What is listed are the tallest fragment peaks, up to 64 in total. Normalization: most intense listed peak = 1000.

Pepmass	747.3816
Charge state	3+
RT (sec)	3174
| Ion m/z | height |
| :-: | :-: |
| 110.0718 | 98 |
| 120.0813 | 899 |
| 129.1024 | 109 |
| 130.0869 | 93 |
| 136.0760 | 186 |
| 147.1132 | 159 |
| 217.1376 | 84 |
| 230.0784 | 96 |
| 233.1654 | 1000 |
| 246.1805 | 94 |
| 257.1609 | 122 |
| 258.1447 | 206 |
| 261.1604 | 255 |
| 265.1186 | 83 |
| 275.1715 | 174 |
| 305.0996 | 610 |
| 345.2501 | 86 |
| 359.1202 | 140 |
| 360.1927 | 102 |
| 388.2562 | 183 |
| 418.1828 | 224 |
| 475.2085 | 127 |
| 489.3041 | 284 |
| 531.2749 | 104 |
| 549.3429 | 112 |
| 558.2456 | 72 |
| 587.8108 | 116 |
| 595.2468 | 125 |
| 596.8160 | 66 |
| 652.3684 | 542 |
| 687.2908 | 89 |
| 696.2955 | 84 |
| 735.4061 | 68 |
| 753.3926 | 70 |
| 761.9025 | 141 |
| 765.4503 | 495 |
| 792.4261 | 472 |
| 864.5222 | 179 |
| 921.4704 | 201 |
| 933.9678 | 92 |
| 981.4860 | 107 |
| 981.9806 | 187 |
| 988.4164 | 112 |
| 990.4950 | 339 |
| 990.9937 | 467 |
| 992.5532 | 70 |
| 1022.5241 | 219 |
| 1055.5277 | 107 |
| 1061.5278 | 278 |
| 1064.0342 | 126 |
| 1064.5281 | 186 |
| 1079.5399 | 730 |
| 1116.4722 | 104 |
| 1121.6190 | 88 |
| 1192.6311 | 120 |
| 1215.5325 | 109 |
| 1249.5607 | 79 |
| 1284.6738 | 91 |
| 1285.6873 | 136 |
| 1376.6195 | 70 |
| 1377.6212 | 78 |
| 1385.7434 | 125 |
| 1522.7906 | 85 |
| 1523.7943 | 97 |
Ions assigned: imm(H) (110.0718); imm(F) (120.0813); y1-H2O+ (129.1024); y1-NH3+ (130.0869); imm(Y) (136.0760); y1+ (147.1132); int(ND) (230.0784); a2+ (233.1654); y2-H2O+ (257.1609); y2-NH3+ (258.1447); b2+ (261.1604); int(TY) (265.1186); y2+ (275.1715); int(NDE) (359.1202); y3+ (388.2562); y4+ (489.3041); y5+ (652.3684); y12-NH3++ (753.3926); y12++ (761.9025); y6+ (765.4503); y7+ (864.5222); y16-H2O++ (981.4860); y16-NH3++ (981.9806); y16++ (990.4950); y16++ iso1 (990.9937); y17-NH3++ (1055.5277); y17++ (1064.0342); y17++ iso1 (1064.5281); y9+ (1121.6190); y10+ (1284.6738); y10+ iso1 (1285.6873); b11+ (1376.6195); b11+ iso1 (1377.6212); y11+ (1385.7434); y12+ (1522.7906); y12+ iso1 (1523.7943)
Top candidate: LFNDEVHTYEQVIYTLQK (confidence 99%)
Precursor error: +3.1 ppm
Backbone bonds with an ion: 13 of 17
Protein match: E3 ubiquitin-protein ligase UBR2 (UBR2, Q8IWV8)
Position in protein: 231-248
Taxon: Homo sapiens
Observed mass: 2239.123 Da

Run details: The sample material stems from Homo sapiens. Frag. method: HCD.